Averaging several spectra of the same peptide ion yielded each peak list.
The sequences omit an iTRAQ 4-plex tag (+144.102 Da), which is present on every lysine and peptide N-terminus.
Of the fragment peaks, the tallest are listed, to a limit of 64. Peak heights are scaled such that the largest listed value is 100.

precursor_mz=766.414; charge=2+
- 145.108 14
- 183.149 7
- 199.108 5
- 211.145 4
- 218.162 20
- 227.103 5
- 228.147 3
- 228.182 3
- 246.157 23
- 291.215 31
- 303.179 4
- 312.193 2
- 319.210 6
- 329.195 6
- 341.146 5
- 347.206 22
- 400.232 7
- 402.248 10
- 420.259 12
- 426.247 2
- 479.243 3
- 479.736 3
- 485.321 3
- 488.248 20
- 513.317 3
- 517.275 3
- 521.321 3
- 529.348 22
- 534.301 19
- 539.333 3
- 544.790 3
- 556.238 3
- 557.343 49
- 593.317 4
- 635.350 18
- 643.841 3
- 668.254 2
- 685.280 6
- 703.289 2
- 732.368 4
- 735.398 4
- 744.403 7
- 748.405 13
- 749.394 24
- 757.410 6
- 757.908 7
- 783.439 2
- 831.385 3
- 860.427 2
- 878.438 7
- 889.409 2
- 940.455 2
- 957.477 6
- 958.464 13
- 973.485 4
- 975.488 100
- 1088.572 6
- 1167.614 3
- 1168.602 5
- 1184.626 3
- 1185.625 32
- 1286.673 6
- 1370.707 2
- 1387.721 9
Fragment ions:
  291.215 y1
  420.259 y2
  534.301 y3
  635.350 y4
  749.394 y5
  878.438 y6
  975.488 y7
  488.248 y7 2+
  1088.572 y8
  544.790 y8 2+
  1185.625 y9
  593.317 y9 2+
  1286.673 y10
  643.841 y10 2+
  246.157 b1
  347.206 b2
  557.343 b4
  783.439 b6
  402.248 y2-H2O
  517.275 y3-NH3
  732.368 y5-NH3
  860.427 y6-H2O
  957.477 y7-H2O
  958.464 y7-NH3
  479.243 y7-H2O 2+
  479.736 y7-NH3 2+
  1167.614 y9-H2O
  1168.602 y9-NH3
  329.195 b2-H2O
  426.247 b3-H2O
  539.333 b4-H2O
  218.162 a1
  319.210 a2
  529.348 a4
  757.410 precursor-H2O 2+
  757.908 precursor-NH3 2+
  183.149 int(PL-CO)
  199.108 int(TP)
  211.145 int(PL)
  227.103 int(PE)
  312.193 int(TPL)
  341.146 int(PEN)
  556.238 int(PENTN)
  685.280 int(PENTNE)
  145.108 whole tag
Top hit: TTPLPENTNEK - almost certain
Modifications: only the fixed ones | Theoretical neutral mass: 1530.8133 Da | Explained intensity: 88% | Residues the ladder does not order: none

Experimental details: Sampled organism(s): Plasmodium falciparum. The peptide ions were fragmented by HCD.